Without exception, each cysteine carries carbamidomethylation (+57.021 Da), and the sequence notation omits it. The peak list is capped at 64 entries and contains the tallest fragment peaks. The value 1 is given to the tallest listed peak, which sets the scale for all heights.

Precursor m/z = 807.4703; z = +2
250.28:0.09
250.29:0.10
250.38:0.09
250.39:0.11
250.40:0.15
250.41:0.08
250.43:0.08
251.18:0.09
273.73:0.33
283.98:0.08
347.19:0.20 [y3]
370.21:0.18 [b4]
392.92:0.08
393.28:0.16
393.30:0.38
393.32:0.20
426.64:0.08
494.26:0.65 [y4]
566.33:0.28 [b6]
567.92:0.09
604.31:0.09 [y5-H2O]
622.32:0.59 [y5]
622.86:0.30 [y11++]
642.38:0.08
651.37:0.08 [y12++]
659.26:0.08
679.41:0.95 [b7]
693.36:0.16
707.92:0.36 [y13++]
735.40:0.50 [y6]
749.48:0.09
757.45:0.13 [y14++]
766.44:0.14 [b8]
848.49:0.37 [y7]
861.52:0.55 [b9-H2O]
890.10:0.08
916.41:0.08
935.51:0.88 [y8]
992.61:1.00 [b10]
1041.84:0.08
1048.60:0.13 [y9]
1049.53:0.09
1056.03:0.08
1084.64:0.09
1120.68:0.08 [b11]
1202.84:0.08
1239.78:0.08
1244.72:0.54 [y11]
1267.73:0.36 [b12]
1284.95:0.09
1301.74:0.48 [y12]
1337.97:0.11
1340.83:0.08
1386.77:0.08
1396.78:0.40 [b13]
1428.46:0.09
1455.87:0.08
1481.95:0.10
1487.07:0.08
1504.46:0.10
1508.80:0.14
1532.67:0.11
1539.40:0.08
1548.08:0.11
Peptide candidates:
- [Carbamyl]-GVLGPVISLLQFEAK | strong
PTMs: carbamylation on the N-terminus; Elemental formula: C75H124N18O21; Error: +4.5 ppm; Observed mass: 1612.926 Da

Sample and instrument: Sample: Mus musculus. Experimental condition: genotype: humanized sickle cell disease (Townes); material: urinary exosomes. Digest: trypsin. MS2 spectra: CID, acquired on LTQ Orbitrap.